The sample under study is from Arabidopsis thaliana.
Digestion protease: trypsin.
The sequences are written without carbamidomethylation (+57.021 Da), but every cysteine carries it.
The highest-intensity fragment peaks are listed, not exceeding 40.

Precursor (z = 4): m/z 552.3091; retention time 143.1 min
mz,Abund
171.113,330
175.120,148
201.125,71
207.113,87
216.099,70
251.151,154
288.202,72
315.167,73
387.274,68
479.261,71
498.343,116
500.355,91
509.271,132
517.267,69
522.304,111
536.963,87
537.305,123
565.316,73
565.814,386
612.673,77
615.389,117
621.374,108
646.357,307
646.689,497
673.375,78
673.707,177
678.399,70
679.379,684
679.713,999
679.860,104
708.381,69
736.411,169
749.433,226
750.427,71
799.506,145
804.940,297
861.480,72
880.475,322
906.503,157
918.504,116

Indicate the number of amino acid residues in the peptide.
Residue count: 19.

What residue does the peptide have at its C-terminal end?
R = arginine.

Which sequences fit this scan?
1) AVVTNLHLLDLHMQVSLFR	99%

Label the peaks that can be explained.
b2+ = 171.113; y1+ = 175.120; int VT = 201.125; int TN = 216.099; int LH = 251.151; int VTN = 315.167; int HLLD = 479.261; y8++ = 509.271; y4+ = 522.304; y13+++ = 536.963; y9++ = 565.814; y15+++ = 612.673; y5+ = 621.374; y16+++ = 646.357; y16+++ iso1 = 646.689; y17+++ = 679.379; y17+++ iso1 = 679.713; y12++ = 736.411; y6+ = 749.433; y13++ = 804.940; y14++ = 861.480; y7+ = 880.475; y15++ = 918.504

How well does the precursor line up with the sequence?
The error is -0.9 ppm, given a calculated m/z of 552.3096.